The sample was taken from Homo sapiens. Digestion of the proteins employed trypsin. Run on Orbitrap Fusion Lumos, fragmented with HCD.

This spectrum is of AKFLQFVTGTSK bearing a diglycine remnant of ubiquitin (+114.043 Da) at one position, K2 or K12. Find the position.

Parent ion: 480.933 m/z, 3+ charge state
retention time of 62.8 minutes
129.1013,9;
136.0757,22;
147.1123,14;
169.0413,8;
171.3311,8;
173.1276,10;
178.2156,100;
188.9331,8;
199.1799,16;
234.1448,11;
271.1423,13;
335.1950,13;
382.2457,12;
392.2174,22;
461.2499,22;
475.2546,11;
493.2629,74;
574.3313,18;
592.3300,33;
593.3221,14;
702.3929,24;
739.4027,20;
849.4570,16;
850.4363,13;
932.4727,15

The ions y5 at 493.2629, y6 at 592.3300 and b5 at 702.3929 fit K2 and not K12. The location is K2: AK(gg)FLQFVTGTSK.

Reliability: 0.99
Labelled peaks: 147.1123: y1, 234.1448: y2, 335.1950: y3, 392.2174: y4, 493.2629: y5, 592.3300: y6, 739.4027: y7, 461.2499: b3, 574.3313: b4, 702.3929: b5, 849.4570: b6, 129.1013: y1-18, 850.4363: y8-17, 475.2546: p-17^3